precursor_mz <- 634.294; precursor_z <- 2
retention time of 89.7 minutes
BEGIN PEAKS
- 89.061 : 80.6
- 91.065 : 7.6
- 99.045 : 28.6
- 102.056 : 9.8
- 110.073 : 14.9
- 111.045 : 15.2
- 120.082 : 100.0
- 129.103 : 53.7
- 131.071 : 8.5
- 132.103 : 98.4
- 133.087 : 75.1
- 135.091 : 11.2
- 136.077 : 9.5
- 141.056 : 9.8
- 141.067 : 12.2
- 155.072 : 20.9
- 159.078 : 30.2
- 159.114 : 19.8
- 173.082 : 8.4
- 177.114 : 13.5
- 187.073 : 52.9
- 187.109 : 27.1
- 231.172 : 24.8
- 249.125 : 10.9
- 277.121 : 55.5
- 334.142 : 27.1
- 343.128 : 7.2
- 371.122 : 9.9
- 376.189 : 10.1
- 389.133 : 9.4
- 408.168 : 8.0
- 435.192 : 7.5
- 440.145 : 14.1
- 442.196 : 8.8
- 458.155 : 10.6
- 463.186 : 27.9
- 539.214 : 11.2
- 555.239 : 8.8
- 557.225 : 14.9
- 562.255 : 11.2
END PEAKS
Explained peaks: 120.082 imm. F, 132.103 y1, 187.073 b2, 159.078 a2, 463.186 b4, 334.142 b3, 231.172 y2, 562.255 b5, 376.189 int FEV, 102.056 imm. E, 389.133 int DDGT, 435.192 a4
Ranking:
- GEFEVDDGTSVL	99%
Modified residues: none
Elemental formula: C54H82N12O23
Theoretical neutral mass: 1266.5616 Da
Cleavages seen: 6 of 11
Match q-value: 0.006
Organism: Homo sapiens
Precursor neutral mass: 1266.573 Da

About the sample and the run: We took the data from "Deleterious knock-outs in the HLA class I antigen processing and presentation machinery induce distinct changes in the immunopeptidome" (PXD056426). Species: Homo sapiens. Digestion protocol: none (no protease). Fragmentation by HCD; spectra measured on Q Exactive HF.